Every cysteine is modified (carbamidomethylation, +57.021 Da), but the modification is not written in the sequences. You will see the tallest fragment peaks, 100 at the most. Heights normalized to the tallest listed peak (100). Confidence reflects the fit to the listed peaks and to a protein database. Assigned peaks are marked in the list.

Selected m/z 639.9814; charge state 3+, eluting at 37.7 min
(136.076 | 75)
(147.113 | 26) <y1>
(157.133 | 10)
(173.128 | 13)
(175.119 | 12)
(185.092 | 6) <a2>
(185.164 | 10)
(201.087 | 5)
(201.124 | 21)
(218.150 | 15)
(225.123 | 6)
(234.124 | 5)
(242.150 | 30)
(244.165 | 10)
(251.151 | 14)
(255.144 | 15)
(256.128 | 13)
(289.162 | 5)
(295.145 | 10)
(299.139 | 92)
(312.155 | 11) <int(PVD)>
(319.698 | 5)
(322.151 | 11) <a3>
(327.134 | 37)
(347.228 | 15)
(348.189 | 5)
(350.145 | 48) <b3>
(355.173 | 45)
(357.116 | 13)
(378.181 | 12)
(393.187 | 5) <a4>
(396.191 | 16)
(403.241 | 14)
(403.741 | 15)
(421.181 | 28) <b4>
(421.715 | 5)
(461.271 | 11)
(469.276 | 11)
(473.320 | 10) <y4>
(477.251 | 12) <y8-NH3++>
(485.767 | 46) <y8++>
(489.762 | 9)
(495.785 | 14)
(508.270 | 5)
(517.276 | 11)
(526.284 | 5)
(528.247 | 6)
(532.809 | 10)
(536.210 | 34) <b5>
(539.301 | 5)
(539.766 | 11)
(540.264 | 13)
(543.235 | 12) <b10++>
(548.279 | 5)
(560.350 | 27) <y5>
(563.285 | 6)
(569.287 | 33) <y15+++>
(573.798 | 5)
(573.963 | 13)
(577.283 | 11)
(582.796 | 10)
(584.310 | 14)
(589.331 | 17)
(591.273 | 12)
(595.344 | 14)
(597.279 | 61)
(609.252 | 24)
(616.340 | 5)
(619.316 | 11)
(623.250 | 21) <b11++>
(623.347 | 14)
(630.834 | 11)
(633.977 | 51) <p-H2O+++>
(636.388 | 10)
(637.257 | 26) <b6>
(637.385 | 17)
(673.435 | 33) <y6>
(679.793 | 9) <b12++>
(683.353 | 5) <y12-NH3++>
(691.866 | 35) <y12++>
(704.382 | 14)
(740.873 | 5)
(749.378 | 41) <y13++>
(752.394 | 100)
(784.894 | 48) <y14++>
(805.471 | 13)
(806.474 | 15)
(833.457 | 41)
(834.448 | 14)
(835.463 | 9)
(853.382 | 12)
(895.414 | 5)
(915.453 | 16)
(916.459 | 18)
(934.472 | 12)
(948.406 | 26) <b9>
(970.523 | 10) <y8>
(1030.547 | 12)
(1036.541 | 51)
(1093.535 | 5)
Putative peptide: [Gln->pyro-Glu]-QTHADTPVDHCLSGIRK
ID confidence: 0.99
Precursor error: +3.2 ppm; Share of listed intensity explained: 33%; Bond coverage: 11 of 16; Protein match: Serine protease FAM111B (FAM111B, Q6SJ93); Measured neutral mass: 1916.922 Da; Order not fixed by the main ion series: Q1-T2, P7-D9, G14-R16

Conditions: Source organism: Homo sapiens. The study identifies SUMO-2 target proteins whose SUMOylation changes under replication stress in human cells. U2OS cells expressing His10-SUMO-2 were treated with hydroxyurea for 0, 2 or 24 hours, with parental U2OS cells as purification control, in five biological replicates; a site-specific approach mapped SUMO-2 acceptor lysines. Sample details: strain: U2OS; treatment: untreated; time: 0 h; extract: His10-SUMO-2 conjugate purification (denaturing). Proteolysis was carried out with trypsin. Fragmentation technique: HCD.